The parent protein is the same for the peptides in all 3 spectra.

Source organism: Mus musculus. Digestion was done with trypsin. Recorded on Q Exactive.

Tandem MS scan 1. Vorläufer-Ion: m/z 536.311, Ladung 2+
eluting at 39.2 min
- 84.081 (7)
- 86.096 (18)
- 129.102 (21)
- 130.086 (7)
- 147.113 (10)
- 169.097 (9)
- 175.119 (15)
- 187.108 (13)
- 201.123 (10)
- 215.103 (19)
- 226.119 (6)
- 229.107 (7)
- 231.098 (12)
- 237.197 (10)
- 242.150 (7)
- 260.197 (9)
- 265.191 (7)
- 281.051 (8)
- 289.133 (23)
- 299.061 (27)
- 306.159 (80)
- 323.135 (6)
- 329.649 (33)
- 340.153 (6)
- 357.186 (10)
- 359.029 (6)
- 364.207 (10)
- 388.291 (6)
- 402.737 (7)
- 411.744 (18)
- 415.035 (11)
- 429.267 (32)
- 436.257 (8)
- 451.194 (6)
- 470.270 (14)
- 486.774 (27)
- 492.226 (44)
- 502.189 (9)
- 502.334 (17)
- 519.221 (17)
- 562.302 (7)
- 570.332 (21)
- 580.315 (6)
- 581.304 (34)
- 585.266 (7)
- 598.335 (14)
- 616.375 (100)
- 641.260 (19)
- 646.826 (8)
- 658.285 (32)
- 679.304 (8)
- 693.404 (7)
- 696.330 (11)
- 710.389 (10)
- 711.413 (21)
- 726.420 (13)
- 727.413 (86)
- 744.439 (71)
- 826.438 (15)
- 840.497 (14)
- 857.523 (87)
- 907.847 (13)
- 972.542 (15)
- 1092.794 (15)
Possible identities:
  VDLQNNKIK: firm
Ion assignments:
y5	616.375
y7	857.523
y6-NH3	727.413
y6	744.439
y7²⁺	429.267
y8²⁺	486.774
y1-H2O	129.102
b2	215.103
Imm-L/I	86.096
y4	502.334
y8	972.542
y7-NH3	840.497
internal NNKI	470.270
a2	187.108
internal NNK	357.186
y6-NH3²⁺	364.207
y1	147.113
y2	260.197
internal LQ	242.150
Imm-K-NH3	84.081
y1-NH3	130.086
y3	388.291

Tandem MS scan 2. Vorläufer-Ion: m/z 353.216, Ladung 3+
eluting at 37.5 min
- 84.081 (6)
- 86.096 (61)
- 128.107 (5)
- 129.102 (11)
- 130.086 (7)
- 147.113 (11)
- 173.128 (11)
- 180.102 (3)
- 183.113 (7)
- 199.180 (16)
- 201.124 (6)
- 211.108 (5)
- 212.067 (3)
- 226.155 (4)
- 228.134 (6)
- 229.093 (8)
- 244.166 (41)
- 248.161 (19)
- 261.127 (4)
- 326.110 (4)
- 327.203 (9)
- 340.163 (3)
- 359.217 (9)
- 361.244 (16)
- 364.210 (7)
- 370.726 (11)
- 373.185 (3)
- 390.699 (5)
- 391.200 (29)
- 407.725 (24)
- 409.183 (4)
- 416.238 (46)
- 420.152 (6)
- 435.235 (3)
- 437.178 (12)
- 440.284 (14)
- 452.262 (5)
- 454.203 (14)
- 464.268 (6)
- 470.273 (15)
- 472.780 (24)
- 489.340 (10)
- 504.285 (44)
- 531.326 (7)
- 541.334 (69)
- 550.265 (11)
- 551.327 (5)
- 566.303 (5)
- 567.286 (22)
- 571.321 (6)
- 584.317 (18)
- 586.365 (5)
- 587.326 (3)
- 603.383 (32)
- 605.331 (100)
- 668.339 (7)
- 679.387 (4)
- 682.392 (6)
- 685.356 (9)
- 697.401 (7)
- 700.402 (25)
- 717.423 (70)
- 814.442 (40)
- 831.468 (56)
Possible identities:
  ILNNNKLTK: firm
Ion assignments:
y6	717.423
Imm-L/I	86.096
y7	831.468
y7²⁺	416.238
y7-NH3	814.442
y5	603.383
y6-NH3	700.402
y7-NH3²⁺	407.725
y8²⁺	472.780
y2	248.161
y3	361.244
a2	199.180
internal NNKL	470.273
y1	147.113
y1-H2O	129.102
y4	489.340
y6²⁺	359.217
internal NN	229.093
b6	697.401
y1-NH3	130.086
Imm-K-NH3	84.081
internal LN	228.134
y8-NH3²⁺	464.268
b6-H2O	679.387

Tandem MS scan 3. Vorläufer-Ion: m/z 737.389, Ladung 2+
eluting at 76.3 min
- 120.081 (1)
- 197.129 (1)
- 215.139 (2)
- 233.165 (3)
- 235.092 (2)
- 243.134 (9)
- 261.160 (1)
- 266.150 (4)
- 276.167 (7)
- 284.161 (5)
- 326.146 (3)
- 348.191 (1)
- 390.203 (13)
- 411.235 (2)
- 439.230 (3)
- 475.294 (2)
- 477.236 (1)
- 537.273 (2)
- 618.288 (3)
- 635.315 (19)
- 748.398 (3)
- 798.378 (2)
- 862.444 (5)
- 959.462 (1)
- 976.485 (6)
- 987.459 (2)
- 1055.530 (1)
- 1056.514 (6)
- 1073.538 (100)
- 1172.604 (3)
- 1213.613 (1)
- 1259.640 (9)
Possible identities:
  LTSVPNNIPFDTR: firm
Ion assignments:
y9	1073.538
y5	635.315
y11	1259.640
y2	276.167
y8	976.485
y9-NH3	1056.514
y7	862.444
b3-H2O	284.161
internal PNN	326.146
y6	748.398
internal PNNI	439.230
y5-NH3	618.288
y10	1172.604
b2	215.139
y9²⁺	537.273
y9-H2O	1055.530
y8-NH3	959.462
b2-H2O	197.129
Imm-F	120.081

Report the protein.
Asporin (Aspn, Q99MQ4).

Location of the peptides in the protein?
LTSVPNNIPFDTR (86-98), VDLQNNKIK (100-108), ILNNNKLTK (125-133).

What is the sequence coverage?
31 out of 373 residues (8%).